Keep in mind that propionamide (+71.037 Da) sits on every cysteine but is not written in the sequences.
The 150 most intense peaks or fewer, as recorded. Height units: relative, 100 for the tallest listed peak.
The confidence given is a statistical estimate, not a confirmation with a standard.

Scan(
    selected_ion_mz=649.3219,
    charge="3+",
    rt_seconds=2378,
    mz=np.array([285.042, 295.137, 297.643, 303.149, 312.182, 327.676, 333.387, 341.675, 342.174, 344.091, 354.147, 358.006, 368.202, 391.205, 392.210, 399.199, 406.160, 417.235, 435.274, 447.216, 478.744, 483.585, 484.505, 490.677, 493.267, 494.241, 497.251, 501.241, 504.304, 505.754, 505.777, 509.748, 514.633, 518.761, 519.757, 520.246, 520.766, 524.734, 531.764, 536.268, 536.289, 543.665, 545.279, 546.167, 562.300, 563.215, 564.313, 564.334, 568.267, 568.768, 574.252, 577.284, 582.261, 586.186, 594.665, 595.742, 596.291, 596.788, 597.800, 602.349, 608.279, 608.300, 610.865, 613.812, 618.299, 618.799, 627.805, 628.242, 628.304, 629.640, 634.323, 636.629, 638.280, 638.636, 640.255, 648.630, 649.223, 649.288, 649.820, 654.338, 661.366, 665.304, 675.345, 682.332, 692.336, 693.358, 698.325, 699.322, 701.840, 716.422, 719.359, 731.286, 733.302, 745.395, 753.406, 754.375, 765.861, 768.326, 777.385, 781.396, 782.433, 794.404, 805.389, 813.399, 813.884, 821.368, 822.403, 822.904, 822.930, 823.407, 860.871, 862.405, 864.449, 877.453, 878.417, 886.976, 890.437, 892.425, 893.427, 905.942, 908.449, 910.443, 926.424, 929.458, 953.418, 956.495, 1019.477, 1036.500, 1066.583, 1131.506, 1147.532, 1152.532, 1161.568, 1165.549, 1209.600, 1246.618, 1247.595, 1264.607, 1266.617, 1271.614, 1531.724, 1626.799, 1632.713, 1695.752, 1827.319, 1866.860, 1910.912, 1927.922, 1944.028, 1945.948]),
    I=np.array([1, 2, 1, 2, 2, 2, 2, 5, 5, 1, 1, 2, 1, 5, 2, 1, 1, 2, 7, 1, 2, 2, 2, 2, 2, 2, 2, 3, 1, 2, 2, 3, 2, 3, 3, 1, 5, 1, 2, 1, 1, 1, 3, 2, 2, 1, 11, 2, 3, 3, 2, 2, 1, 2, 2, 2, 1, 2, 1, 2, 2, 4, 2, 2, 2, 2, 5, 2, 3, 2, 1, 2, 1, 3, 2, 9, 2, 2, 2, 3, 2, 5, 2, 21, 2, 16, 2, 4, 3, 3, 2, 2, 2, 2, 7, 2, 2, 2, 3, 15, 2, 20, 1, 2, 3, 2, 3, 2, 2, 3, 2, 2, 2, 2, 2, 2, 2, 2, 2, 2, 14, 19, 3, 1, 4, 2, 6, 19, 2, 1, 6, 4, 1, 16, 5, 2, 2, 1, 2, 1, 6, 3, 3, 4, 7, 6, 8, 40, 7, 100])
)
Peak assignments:
y(3)+	435.27
y(4)+	564.31
y(5)+	693.36
y(6)+	794.40
y(7)+	908.45
y(8)+	1036.50
y(8)++	518.76
y(9)+	1165.55
y(10)+	1264.61
y(12)++	765.86
y(13)++	822.40
b(2)+	303.15
b(4)+	545.28
b(5)+	682.33
b(5)++	341.68
b(6)+	781.40
b(6)++	391.21
b(7)+	910.44
b(8)++	519.76
b(9)+	1152.53
y(5)-H2O+	675.35
y(6)-NH3+	777.39
y(7)-H2O+	890.44
y(8)-NH3+	1019.48
y(8)-H2O++	509.75
y(9)-H2O+	1147.53
y(10)-H2O+	1246.62
y(10)-NH3+	1247.60
y(11)-H2O++	692.34
y(13)-NH3+	1626.80
y(13)-H2O++	813.40
y(13)-NH3++	813.88
y(14)-H2O++	877.45
b(3)-NH3+	399.20
b(5)-NH3+	665.30
b(7)-H2O+	892.43
b(7)-NH3+	893.43
b(7)-NH3++	447.22
b(9)-NH3++	568.27
b(10)-H2O++	618.30
b(13)-NH3++	821.37
a(5)+	654.34
a(6)+	753.41
prec+	1945.95
internal EEF	406.16
b(9)-NH3++ M+1	568.77
b(10)-H2O++ M+1	618.80
y(13)++ M+1	822.90
y(13)++ M+2	823.41
Best match: CKIEHVEQNTEEFLR
Conf.: almost certain, 99%
Modifications: only the fixed ones | Formula: C83H132N24O28S | Calculated mass: 1944.9364 Da | Precursor error: +3.9 ppm | Share of listed intensity explained: 57% | Bonds covered: 11 of 14 | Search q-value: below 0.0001 | Source protein: Protein mono-ADP-ribosyltransferase PARP4 (PARP4, Q9UKK3) | Location: 380-394 | Measured neutral mass: 1944.944 Da

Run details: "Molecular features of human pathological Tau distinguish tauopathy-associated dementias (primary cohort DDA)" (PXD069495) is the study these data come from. The sample was obtained from Homo sapiens. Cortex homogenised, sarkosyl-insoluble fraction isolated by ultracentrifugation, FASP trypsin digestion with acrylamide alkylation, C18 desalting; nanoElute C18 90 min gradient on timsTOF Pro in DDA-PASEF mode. Protease: trypsin. The spectra were recorded on timsTOF Pro.